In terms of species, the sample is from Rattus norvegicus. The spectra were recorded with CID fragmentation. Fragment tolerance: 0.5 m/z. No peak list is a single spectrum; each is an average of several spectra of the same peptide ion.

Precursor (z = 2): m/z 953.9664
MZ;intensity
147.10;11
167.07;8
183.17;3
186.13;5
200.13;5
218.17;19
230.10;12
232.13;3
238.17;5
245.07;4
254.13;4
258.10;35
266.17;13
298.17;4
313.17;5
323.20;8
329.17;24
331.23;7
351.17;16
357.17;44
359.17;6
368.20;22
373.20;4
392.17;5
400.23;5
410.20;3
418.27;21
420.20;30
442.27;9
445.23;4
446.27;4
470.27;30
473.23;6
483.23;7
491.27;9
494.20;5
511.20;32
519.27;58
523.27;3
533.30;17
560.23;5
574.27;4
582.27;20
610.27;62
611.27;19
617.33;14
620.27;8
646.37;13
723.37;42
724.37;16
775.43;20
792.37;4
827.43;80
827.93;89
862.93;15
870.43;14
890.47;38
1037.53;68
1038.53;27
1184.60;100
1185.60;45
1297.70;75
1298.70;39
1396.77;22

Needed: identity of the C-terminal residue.
K = lysine.

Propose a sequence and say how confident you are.
1. Q[Gln->pyro-Glu]AAPC[Carbamidomethyl]VLFFDELDSIAK, 0.99

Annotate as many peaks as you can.
- 147.10: y1
- 183.17: b2
- 200.13: y2-H2O
- 218.17: y2
- 254.13: b3
- 313.17: y3-H2O
- 323.20: a4
- 331.23: y3
- 351.17: b4
- 400.23: y4-H2O
- 418.27: y4
- 483.23: a5
- 494.20: b5-NH3
- 511.20: b5
- 519.27: y9^2+
- 533.30: y5
- 582.27: a6
- 610.27: b6
- 611.27: b6 isotope
- 646.37: y6
- 723.37: b7
- 724.37: b7 isotope
- 775.43: y7
- 827.43: y14^2+
- 862.93: y15^2+
- 870.43: b8
- 890.47: y8
- 1037.53: y9
- 1038.53: y9 isotope
- 1184.60: y10
- 1185.60: y10 isotope
- 1297.70: y11
- 1298.70: y11 isotope
- 1396.77: y12

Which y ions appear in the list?
y1, y2, y3, y4, y5, y6, y7, y8, y9, y10, y11, y12, y14 and y15.